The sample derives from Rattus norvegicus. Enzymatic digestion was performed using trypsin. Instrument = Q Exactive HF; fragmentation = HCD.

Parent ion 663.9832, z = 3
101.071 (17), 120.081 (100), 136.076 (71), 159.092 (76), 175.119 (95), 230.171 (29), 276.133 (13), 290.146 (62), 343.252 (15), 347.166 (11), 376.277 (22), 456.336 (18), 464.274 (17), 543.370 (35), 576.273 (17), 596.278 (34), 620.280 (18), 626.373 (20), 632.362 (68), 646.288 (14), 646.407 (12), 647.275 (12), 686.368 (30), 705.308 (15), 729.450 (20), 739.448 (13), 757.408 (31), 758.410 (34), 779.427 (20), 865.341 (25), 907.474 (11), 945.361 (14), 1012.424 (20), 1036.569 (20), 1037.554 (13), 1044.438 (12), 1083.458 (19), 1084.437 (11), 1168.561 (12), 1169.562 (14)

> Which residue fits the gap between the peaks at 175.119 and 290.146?
Subtraction gives 115.027, which matches the residue mass of aspartate (D) (115.027).

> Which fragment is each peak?
175.119: y1 +R, 290.146: y2 +D, 347.166: y3 +G, 576.273: y5 +TQ, 705.308: y6 +E, 865.341: y7 +C[Carbamidomethyl], 1012.424: y8 +F, 1083.458: y9 +A, 464.274: b2 +[TMT6plex]-SF, 632.362: b4 +PA, 779.427: b5 +F, 907.474: b6 +Q, 276.133: internal FQ, 101.071: imm Q, 120.081: imm F, 230.171: intact tag

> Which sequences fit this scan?
[TMT6plex]-SFPAFQAFC[Carbamidomethyl]ETQGDR, secure, 99%

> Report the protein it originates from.
Exosome complex component 10 (Exosc10, D4A1X2), residues 65 to 79.

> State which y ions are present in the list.
y1, y2, y3, y5, y6, y7, y8 and y9.

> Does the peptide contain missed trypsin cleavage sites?
Zero missed sites.

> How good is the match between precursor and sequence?
By calculation the m/z is 663.9824, which means an error of +1.2 ppm.